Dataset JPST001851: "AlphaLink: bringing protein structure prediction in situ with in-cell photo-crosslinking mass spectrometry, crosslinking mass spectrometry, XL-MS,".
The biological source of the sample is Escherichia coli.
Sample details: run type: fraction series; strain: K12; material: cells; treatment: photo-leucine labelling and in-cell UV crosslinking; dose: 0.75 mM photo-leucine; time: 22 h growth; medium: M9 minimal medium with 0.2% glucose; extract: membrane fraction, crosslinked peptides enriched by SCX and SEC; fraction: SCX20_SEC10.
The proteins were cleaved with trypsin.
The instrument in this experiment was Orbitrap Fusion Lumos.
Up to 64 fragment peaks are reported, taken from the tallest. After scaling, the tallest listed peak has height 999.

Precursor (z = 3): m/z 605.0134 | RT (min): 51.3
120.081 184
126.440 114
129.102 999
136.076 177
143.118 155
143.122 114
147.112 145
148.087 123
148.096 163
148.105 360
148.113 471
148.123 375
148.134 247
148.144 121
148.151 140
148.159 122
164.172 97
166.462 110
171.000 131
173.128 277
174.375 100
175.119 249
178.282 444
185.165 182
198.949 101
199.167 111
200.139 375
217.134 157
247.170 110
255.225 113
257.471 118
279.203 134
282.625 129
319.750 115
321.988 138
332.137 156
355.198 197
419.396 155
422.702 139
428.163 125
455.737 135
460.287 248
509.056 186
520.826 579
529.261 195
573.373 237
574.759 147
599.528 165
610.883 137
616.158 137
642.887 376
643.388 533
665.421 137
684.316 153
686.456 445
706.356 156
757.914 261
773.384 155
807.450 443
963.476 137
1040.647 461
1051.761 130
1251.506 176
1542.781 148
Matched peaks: 175.119 y1, 460.287 y4, 573.373 y5, 686.456 y6, 1040.647 y9, 520.826 y9^2, 642.887 y11^2, 757.914 y13^2, 807.450 y14^2, 200.139 b2, 529.261 b5, 773.384 b7, 355.198 internal PEK, 120.081 F immonium, 643.388 y11^2 M+1
Matches: {"AKVDDPFPEKLIATIR": 0.99}
Mods: none; Calculated monoisotopic mass: 1812.0145 Da; Mass error: +2.1 ppm; Bond coverage: 8 of 15; Protein match: Transcriptional regulatory protein HprR (hprR, P76340); Neutral mass: 1812.018 Da; Order not fixed by the main ion series: A1-K2, P6-F7, P8-K10, A13-I15